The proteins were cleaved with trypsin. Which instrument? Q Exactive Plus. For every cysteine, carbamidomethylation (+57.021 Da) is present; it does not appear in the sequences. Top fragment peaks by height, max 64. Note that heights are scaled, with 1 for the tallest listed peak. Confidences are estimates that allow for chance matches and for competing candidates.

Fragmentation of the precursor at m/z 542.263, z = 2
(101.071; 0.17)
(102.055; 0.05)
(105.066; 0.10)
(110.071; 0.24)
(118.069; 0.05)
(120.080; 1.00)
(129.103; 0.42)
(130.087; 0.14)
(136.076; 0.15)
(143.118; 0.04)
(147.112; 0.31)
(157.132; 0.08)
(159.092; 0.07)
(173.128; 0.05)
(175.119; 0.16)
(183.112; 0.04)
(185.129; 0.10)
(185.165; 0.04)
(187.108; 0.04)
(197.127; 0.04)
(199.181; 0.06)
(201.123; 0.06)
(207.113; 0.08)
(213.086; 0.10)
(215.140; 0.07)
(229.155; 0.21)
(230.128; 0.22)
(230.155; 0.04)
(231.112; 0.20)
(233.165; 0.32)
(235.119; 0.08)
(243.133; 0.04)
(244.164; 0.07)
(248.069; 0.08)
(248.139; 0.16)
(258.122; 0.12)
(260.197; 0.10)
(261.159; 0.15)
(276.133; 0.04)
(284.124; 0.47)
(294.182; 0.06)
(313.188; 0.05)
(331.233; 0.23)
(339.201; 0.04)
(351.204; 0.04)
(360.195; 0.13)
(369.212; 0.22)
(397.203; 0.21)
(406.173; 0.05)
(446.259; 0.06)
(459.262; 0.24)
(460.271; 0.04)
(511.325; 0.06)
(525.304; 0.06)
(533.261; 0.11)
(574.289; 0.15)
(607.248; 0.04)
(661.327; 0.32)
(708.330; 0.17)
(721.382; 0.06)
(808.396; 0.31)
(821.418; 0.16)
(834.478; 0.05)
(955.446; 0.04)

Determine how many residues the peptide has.
Its length is 9 residues.

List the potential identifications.
QFFSDVANR (confidence 99%)

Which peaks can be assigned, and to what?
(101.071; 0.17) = a1
(102.055; 0.05) = n/a
(105.066; 0.10) = n/a
(110.071; 0.24) = n/a
(118.069; 0.05) = n/a
(120.080; 1.00) = immonium F
(129.103; 0.42) = n/a
(130.087; 0.14) = n/a
(136.076; 0.15) = n/a
(143.118; 0.04) = n/a
(147.112; 0.31) = n/a
(157.132; 0.08) = n/a
(159.092; 0.07) = n/a
(173.128; 0.05) = n/a
(175.119; 0.16) = y1
(183.112; 0.04) = n/a
(185.129; 0.10) = n/a
(185.165; 0.04) = n/a
(187.108; 0.04) = n/a
(197.127; 0.04) = n/a
(199.181; 0.06) = n/a
(201.123; 0.06) = n/a
(207.113; 0.08) = n/a
(213.086; 0.10) = n/a
(215.140; 0.07) = n/a
(229.155; 0.21) = n/a
(230.128; 0.22) = n/a
(230.155; 0.04) = n/a
(231.112; 0.20) = n/a
(233.165; 0.32) = n/a
(235.119; 0.08) = n/a
(243.133; 0.04) = n/a
(244.164; 0.07) = n/a
(248.069; 0.08) = n/a
(248.139; 0.16) = a2
(258.122; 0.12) = b2-18
(260.197; 0.10) = n/a
(261.159; 0.15) = n/a
(276.133; 0.04) = b2
(284.124; 0.47) = n/a
(294.182; 0.06) = n/a
(313.188; 0.05) = n/a
(331.233; 0.23) = n/a
(339.201; 0.04) = n/a
(351.204; 0.04) = n/a
(360.195; 0.13) = y3
(369.212; 0.22) = n/a
(397.203; 0.21) = n/a
(406.173; 0.05) = b3-17
(446.259; 0.06) = n/a
(459.262; 0.24) = y4
(460.271; 0.04) = n/a
(511.325; 0.06) = n/a
(525.304; 0.06) = n/a
(533.261; 0.11) = precursor-18^2
(574.289; 0.15) = y5
(607.248; 0.04) = b5-18
(661.327; 0.32) = y6
(708.330; 0.17) = n/a
(721.382; 0.06) = n/a
(808.396; 0.31) = y7
(821.418; 0.16) = n/a
(834.478; 0.05) = n/a
(955.446; 0.04) = y8